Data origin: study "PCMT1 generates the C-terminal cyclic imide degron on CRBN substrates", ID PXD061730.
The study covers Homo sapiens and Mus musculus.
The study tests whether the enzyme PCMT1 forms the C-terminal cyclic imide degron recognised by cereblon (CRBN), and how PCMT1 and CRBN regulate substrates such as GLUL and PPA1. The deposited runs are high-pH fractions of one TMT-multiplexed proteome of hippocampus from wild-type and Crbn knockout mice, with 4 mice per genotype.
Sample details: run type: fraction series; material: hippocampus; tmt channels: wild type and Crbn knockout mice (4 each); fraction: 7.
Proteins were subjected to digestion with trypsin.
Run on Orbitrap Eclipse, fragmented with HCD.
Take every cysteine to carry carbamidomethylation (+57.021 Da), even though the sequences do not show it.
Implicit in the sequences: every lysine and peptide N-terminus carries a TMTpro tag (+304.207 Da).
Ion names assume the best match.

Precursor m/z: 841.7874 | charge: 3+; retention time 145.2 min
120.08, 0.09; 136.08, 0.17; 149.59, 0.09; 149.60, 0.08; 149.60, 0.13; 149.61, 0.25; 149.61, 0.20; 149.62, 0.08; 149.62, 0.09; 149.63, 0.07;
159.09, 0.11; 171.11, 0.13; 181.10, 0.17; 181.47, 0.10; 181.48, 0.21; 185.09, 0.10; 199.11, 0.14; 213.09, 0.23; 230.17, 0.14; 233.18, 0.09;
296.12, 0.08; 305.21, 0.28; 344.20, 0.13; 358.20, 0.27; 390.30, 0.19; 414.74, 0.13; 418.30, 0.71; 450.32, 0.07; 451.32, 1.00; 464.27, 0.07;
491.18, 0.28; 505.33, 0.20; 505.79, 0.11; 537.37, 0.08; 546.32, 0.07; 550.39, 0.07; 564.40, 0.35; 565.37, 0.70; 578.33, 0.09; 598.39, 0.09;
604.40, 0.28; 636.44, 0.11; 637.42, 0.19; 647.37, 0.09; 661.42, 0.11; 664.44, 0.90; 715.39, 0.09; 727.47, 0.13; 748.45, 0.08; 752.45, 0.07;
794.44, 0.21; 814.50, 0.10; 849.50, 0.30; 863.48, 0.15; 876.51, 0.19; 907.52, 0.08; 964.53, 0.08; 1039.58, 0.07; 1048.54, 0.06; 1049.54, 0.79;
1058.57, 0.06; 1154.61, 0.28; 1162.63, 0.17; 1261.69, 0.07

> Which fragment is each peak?
imm F (120.08); imm Y (136.08); internal PT-28 (171.11); internal PT-18 (181.10); internal PD-28 (185.09); internal PT (199.11); internal PD (213.09); intact tag (305.21); a1 (390.30); b1 (418.30); y1 (451.32); internal PDYD (491.18); a2 (537.37); y2 (564.40); b2 (565.37); a3 (636.44); b3 (664.44); y3 (727.47); y4 (814.50); b5 (876.51); b6 (1039.58); y6 (1058.57); b7 (1154.61)

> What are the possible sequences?
IFVPDYDPTIEDSYLK
Assignment confidence: 0.99
Probable second peptide in the scan: ISVGSDADLVIWDPDSVK (3+), giving b2 (505.33); y2 (550.39); b3 (604.40); y3 (637.42); b4 (661.42); b5 (748.45); y4 (752.45); y5 (849.50); b6 (863.48); b8 (1049.54); b9 (1162.63); b10 (1261.69)